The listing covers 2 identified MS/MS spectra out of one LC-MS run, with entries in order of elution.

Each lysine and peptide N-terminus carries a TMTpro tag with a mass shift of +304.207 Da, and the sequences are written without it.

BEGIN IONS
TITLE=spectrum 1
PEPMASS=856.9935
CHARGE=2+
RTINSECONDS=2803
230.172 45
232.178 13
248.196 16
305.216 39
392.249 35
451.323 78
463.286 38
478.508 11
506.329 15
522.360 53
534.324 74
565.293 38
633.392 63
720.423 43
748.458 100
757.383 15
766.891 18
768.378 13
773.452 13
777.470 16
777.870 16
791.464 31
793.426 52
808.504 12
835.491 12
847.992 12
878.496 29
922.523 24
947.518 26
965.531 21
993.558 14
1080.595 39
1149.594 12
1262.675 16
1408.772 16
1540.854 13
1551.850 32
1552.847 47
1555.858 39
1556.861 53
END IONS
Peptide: SAAVSASSPEAK
Estimated confidence: 0.99
Modified residues: only the fixed ones
Neutral mass: 1711.972 Da
Identified fragments:
- y4, 748.458
- y1, 451.323
- b3, 534.324
- b4, 633.392
- y2, 522.360
- b5, 720.423
- intact tag, 305.216
- y8, 1080.595
- b2, 463.286
- b1, 392.249
- b6, 791.464
- b7, 878.496
- b8-H2O, 947.518
- y6, 922.523
- b8, 965.531
- b11, 1262.675
- a3, 506.329
- y7, 993.558
- b6-H2O, 773.452
- y5, 835.491
- precursor-H2O++, 847.992

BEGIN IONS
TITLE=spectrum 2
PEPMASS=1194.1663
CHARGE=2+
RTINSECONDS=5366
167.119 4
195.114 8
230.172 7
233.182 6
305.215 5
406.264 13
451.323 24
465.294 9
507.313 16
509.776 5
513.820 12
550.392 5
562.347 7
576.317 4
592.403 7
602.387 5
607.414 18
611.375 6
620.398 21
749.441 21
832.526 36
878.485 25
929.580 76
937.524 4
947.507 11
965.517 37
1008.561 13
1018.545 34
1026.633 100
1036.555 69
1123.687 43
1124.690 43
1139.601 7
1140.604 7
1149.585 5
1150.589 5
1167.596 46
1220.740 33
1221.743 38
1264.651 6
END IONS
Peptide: TTIEESAMPPPPPQGVK
Estimated confidence: 0.99
Modified residues: only the fixed ones
Neutral mass: 2386.318 Da
Identified fragments:
- y7, 1026.633
- y6, 929.580
- b7, 1036.555
- b8, 1167.596
- y8 isotope, 1124.690
- y8, 1123.687
- y9 isotope, 1221.743
- b6, 965.517
- y5, 832.526
- b7-H2O, 1018.545
- y9, 1220.740
- b5, 878.485
- y1, 451.323
- b4, 749.441
- b3, 620.398
- y3, 607.414
- b2, 507.313
- a7, 1008.561
- b1, 406.264
- b6-H2O, 947.507
- int(PP), 195.114
- a8 isotope, 1140.604
- y8++, 562.347
- a3, 592.403
- a8, 1139.601
- b9, 1264.651
- y2, 550.392
- b8-H2O isotope, 1150.589
- b8-H2O, 1149.585
- intact tag, 305.215
- b3-H2O, 602.387
- int(PPPQGV), 576.317
- a6, 937.524
- int(PP-CO), 167.119

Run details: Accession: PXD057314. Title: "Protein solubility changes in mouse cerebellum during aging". The sample was obtained from Mus musculus. Tissue fractions separated on short gels, in-gel trypsin digestion, TMT 18-plex labelling, pooling, basic pH RP offline fractionation, then nano C18 RP LC-MS/MS (90 min) on Orbitrap Exploris 480 in data-dependent HCD mode. Experimental condition: run type: fraction series; material: cerebellum; fraction: 64. Peptides were generated by digestion with trypsin. Mass spectrometer Orbitrap Exploris 480, fragmentation HCD.